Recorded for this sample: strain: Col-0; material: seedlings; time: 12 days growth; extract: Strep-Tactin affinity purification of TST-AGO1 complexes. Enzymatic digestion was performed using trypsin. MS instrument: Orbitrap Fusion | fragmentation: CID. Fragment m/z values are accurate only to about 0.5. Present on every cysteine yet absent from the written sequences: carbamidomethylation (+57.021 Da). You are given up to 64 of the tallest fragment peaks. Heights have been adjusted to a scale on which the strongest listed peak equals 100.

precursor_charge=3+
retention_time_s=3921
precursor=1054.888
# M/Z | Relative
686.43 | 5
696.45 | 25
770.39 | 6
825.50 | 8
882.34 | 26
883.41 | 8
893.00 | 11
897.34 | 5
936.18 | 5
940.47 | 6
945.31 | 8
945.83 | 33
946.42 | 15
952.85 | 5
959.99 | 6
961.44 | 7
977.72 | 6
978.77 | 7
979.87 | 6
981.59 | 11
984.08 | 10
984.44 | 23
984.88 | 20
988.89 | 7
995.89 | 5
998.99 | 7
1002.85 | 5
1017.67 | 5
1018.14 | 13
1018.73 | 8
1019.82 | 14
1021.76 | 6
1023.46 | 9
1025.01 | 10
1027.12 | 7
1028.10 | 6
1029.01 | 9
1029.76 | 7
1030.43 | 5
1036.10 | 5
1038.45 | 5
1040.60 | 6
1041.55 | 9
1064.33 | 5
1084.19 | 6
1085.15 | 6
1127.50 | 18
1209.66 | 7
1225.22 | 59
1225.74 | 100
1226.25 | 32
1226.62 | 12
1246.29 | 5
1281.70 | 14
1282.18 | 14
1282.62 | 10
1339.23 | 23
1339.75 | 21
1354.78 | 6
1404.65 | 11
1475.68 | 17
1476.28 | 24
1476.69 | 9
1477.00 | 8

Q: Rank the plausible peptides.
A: VLGSEDLPVFALQDDRVVEVVGEPTSVHR
P(correct): 99%
Other candidates: nothing close

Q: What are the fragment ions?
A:
696.45,y6
825.50,y7
882.34,y8
883.41,y8 M+1
977.72,b18^2
981.59,y9
984.44,y27^3
1018.14,y18^2
1127.50,y20^2
1209.66,y11
1225.22,y22^2
1281.70,y23^2
1339.23,y24^2
1475.68,y27^2

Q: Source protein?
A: Flowering locus K homology domain (FLK, Q9SR13), residues 312 to 340 (other genes whose proteins hold it: 4).